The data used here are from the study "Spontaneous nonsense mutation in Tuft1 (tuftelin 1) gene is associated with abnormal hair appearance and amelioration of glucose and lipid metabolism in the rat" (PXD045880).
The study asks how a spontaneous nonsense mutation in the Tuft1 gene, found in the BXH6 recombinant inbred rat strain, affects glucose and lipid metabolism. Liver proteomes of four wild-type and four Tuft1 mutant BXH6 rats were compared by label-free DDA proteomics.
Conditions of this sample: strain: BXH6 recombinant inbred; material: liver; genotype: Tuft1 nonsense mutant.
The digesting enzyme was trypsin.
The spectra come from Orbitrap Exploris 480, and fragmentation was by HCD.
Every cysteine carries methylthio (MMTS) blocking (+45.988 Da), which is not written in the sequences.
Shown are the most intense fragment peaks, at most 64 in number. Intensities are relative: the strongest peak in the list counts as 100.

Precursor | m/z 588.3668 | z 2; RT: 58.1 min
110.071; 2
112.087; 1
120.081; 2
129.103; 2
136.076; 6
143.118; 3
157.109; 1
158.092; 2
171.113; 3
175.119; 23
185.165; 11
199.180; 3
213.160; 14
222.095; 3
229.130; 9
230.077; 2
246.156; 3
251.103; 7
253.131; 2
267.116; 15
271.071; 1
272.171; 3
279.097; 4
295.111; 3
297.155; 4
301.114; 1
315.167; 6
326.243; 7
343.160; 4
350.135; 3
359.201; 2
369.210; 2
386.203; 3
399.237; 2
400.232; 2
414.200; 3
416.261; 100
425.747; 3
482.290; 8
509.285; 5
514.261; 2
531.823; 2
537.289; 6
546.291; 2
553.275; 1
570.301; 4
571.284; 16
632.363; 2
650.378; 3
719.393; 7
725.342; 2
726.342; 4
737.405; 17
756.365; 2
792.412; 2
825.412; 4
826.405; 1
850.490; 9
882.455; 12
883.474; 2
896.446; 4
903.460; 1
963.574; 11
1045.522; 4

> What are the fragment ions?
110.07 -> imm H, 112.09 -> imm R-NH3, 157.11 -> y1-H2O+, 158.09 -> y1-NH3+, 175.12 -> y1+, 185.17 -> a2+, 213.16 -> b2+, 272.17 -> y2+, 326.24 -> b3+, 369.21 -> y6++, 400.23 -> y3+, 425.75 -> y7++, 482.29 -> y8++, 531.82 -> y9++, 537.29 -> y4+, 650.38 -> y5+, 719.39 -> y6-H2O+, 737.41 -> y6+, 850.49 -> y7+, 963.57 -> y8+

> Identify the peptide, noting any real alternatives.
LVLISLHQPR
Confidence in the match: 99%

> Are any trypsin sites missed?
No missed sites.